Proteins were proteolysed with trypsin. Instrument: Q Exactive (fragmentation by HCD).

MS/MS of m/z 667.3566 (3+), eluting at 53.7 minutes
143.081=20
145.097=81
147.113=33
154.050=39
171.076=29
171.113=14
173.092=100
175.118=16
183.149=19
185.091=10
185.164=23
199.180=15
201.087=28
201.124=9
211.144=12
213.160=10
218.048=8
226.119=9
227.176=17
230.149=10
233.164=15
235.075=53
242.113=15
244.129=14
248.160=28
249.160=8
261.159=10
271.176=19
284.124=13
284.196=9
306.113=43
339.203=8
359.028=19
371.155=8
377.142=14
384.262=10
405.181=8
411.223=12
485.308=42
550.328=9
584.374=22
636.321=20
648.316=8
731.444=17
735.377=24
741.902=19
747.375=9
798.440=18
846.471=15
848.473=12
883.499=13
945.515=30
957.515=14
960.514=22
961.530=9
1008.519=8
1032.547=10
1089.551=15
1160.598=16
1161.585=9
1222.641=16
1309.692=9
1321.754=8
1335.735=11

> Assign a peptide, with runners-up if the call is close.
SM[Oxidation]AVIFIEQRPVTTYTK, confident

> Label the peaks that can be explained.
147.11 y1; 171.08 b2-CH4SO; 230.15 y2-H2O; 235.08 b2; 242.11 b3-CH4SO; 248.16 y2; 284.20 int. AVI; 306.11 b3; 405.18 b4; 411.22 y3; 636.32 b11-NH3(2+); 741.90 y12(2+); 798.44 y13(2+); 883.50 y15(2+); 1222.64 y10; 1335.74 y11

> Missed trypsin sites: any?
Missed cleavages: none.

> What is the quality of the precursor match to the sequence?
Referenced to the computed m/z of 667.3556, the error is +1.6 ppm.

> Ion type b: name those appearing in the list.
b2, b3 and b4.